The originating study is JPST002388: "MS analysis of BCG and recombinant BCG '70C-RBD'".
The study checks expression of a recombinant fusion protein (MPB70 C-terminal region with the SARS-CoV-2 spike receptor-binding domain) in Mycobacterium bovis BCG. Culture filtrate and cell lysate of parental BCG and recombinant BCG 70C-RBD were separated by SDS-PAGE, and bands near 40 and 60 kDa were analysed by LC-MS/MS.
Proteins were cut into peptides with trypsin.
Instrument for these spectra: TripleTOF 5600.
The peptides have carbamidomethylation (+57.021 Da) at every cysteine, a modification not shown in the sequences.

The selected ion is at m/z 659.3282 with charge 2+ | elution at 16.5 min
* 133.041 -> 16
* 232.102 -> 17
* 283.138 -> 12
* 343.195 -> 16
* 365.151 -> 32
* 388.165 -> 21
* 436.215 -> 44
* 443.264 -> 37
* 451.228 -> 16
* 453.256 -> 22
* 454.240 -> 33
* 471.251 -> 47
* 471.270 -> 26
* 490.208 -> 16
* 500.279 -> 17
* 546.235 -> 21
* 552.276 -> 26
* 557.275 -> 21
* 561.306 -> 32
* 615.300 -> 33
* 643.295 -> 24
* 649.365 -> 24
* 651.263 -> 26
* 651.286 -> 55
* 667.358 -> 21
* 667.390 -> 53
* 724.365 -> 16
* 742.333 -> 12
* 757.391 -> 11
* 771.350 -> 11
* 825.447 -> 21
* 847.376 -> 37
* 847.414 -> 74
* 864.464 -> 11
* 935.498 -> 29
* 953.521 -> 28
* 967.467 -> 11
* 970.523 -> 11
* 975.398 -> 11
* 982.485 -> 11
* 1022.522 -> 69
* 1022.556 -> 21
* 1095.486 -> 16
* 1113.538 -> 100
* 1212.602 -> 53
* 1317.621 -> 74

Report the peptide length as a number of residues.
Length: 14 residues.

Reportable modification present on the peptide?
No, nothing to report.

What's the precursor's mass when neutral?
It comes to 1316.642 Da, via (m/z − 1.00728) × 2.

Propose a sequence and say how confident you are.
1. IGATQPVGTGACVS, 0.99

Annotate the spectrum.
ion	m/z
b4	343.195
y3	365.151
internal GACV	388.165
a5	443.264
b5	471.251
b7-H2O	649.365
y7	651.286
b7	667.390
b9	825.447
y9	847.414
b10-H2O	864.464
b11-H2O	935.498
b11	953.521
b12	1113.538
b13	1212.602

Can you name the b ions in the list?
b4, b5, b7, b9, b11, b12 and b13.

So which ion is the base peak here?
mz=1113.538; ion=b12; description=the first 12 residues (IGATQPVGTGAC), charge 1+